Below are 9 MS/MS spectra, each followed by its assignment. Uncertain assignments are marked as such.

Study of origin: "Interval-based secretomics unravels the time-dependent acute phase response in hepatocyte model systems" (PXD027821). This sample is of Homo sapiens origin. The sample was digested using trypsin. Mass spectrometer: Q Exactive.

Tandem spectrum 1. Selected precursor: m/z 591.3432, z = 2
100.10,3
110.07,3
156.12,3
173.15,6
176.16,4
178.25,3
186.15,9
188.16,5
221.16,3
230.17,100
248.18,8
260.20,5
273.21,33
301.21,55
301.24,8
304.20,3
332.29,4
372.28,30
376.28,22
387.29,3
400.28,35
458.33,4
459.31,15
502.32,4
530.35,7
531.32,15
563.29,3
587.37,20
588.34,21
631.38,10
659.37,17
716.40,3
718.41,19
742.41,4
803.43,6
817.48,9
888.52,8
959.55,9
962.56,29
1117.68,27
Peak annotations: no ion series assigned
Proposed sequence: unidentified
Neutral mass: 1180.672 Da

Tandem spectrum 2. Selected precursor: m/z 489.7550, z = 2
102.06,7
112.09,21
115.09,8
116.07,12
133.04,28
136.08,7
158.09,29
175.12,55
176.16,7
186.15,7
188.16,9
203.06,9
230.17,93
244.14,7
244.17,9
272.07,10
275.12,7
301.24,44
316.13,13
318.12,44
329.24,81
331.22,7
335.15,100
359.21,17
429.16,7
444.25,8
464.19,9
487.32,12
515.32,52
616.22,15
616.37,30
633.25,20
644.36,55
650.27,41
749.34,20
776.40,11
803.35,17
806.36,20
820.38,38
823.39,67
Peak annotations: no ion series assigned
Proposed sequence: unidentified
Neutral mass: 977.495 Da

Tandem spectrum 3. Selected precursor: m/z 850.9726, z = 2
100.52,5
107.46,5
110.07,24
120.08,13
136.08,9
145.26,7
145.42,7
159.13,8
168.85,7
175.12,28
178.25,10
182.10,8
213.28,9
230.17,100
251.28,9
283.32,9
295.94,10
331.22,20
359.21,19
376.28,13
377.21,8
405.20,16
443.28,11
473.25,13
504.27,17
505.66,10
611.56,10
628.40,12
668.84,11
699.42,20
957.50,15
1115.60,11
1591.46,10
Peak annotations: 175.12 y1+, 1115.60 y10+, 359.21 b1+, 473.25 b2+, 699.42 b4+, 957.50 b6+, 331.22 a1+, 230.17 whole tag
Proposed sequence: (tmt)-ENLLEEQGSIALR
Estimated probability: 90%
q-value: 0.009; Neutral mass: 1699.931 Da; Stretches of unproven order: Q7-L12

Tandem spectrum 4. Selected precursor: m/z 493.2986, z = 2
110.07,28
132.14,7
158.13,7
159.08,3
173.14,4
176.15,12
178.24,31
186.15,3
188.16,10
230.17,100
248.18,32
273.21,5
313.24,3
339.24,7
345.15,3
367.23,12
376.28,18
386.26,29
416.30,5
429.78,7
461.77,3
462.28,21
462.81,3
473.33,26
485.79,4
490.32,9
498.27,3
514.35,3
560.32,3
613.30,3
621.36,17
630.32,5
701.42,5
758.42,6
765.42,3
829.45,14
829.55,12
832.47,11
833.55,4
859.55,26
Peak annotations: no ion series assigned
Proposed sequence: unidentified
Neutral mass: 984.583 Da

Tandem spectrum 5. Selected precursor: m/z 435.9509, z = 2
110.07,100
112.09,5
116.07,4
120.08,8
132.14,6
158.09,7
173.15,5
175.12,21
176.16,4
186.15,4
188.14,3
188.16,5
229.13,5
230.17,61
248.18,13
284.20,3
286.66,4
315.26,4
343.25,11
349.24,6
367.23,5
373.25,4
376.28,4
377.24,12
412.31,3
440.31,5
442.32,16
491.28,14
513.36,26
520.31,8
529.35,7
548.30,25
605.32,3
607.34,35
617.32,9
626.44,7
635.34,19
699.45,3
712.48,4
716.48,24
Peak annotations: no ion series assigned
Proposed sequence: no confident match
Neutral mass: 869.887 Da

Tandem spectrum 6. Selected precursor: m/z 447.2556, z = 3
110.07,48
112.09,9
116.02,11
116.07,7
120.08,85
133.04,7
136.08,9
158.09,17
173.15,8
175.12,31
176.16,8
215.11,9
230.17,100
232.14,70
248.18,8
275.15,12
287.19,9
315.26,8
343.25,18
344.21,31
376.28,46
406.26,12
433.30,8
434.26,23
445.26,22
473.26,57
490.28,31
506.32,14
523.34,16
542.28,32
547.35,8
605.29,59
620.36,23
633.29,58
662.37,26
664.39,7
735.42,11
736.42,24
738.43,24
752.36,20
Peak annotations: no ion series assigned
Proposed sequence: not identified
Neutral mass: 1338.745 Da

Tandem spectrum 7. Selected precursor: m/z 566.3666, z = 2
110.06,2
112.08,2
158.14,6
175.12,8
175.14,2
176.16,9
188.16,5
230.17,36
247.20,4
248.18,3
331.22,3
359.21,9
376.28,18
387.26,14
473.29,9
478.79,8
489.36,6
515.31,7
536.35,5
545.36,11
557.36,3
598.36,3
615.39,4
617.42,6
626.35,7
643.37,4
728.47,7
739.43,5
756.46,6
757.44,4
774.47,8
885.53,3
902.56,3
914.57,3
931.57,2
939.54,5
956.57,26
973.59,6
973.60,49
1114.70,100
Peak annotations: no ion series assigned
Proposed sequence: no peptide assigned
Neutral mass: 1130.719 Da

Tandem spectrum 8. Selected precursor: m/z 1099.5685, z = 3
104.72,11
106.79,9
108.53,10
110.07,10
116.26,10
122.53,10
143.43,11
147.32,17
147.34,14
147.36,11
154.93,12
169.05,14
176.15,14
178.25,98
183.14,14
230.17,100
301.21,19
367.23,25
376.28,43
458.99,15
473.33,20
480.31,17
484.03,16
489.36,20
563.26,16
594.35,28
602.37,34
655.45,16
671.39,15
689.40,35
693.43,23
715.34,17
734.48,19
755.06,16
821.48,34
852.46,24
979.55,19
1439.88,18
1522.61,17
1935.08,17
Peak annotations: no ion series assigned
Proposed sequence: unknown
Neutral mass: 3295.684 Da

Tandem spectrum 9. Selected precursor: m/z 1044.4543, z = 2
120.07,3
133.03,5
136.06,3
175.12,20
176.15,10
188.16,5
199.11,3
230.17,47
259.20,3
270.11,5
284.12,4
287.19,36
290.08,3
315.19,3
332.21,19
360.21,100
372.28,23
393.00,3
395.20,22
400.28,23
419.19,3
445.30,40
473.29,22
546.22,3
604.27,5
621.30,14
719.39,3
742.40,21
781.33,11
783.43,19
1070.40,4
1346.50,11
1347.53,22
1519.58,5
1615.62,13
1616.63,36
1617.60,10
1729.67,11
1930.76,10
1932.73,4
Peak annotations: no ion series assigned
Proposed sequence: no reliable match
Neutral mass: 2086.894 Da